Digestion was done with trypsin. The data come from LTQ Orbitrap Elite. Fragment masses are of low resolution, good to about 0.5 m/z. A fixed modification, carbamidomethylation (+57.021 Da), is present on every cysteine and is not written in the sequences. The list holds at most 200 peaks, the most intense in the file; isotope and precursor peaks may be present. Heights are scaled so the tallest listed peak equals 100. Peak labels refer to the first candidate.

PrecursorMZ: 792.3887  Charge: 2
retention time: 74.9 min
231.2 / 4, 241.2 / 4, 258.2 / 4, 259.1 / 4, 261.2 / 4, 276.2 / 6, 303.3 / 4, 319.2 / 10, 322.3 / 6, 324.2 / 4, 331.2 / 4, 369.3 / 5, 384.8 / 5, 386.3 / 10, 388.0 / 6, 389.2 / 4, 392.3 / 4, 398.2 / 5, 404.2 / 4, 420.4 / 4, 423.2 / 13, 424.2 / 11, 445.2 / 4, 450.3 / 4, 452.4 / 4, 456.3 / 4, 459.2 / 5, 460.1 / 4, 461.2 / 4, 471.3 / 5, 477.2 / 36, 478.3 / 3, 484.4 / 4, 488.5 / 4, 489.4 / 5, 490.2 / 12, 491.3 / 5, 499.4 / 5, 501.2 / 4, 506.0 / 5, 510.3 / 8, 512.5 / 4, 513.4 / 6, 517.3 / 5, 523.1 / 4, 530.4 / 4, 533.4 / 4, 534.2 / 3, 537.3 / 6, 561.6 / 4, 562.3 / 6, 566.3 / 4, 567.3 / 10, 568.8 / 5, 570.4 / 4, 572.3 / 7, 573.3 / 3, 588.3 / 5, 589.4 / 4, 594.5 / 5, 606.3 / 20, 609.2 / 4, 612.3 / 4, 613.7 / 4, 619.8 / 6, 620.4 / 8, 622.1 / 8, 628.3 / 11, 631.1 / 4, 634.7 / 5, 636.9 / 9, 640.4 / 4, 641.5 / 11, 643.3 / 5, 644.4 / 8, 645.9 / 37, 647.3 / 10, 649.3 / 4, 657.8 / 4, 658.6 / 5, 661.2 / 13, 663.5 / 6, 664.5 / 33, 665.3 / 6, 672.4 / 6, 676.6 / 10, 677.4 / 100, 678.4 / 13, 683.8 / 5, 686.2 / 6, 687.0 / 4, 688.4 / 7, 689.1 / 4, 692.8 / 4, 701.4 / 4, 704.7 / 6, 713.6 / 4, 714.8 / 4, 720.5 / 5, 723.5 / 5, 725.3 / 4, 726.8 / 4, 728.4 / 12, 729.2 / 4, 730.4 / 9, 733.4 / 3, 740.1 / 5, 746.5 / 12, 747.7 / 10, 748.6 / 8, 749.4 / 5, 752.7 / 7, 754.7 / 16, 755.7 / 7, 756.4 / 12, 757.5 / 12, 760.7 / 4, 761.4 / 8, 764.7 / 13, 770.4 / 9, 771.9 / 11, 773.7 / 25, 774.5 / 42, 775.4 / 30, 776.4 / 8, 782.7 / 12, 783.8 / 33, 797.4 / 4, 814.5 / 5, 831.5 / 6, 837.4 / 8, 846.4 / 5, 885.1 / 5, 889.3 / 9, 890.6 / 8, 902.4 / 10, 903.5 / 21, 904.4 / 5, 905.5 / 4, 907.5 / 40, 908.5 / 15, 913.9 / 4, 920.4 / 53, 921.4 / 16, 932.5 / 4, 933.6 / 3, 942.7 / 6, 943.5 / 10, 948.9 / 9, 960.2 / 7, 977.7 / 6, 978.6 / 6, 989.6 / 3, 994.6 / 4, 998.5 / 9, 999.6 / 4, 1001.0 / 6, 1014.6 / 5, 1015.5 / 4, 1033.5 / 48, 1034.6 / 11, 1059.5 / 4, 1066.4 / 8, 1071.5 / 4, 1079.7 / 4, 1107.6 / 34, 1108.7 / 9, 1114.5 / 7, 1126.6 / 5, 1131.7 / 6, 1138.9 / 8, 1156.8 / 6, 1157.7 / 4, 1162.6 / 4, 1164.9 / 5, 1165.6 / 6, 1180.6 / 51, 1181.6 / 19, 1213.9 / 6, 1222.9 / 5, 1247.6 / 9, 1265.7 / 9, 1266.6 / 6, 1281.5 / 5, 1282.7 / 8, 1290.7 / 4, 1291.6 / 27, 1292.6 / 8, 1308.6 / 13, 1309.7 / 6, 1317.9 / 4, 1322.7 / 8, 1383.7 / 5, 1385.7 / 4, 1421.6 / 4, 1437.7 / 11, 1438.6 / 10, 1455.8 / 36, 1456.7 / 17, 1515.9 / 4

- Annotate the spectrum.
  - b2-H2O, 258.2
- b2, 276.2
- y3, 319.2
- b3-H2O, 386.3
- y5, 477.2
- y5 13C, 478.3
- b4-H2O, 533.4
- y6, 606.3
- y12-H2O^2+, 645.9
- b5, 664.5
- b5 13C, 665.3
- y7, 677.4
- y7 13C, 678.4
- y13^2+, 728.4
- b6-H2O, 774.5
- precursor-H2O^2+, 783.8
- y9-H2O, 902.4
- b7, 907.5
- b7 13C, 908.5
- y9, 920.4
- y9 13C, 921.4
- y10, 1033.5
- y10 13C, 1034.6
- b9, 1107.6
- b9 13C, 1108.7
- y11-H2O, 1162.6
- y11, 1180.6
- y11 13C, 1181.6
- b11, 1265.7
- b11 13C, 1266.6
- y12-H2O, 1290.7
- y12-NH3, 1291.6
- y12-NH3 13C, 1292.6
- y12, 1308.6
- y12 13C, 1309.7
- b12, 1322.7
- b13, 1437.7
- b13 13C, 1438.6
- y13, 1455.8
- y13 13C, 1456.7

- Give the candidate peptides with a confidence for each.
  KFQFIQDAEGTGDK
Probability: 99%

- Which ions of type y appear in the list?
  y3, y5, y6, y7, y9, y10, y11, y12 and y13.

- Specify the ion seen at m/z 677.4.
  m/z 677.4 = y7; the last 7 residues (AEGTGDK), charge 1+.

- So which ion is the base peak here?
  m/z 677.4 corresponds to y7, i.e. the last 7 residues (AEGTGDK), charge 1+.

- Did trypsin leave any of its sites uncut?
  The peptide has 1, after K1.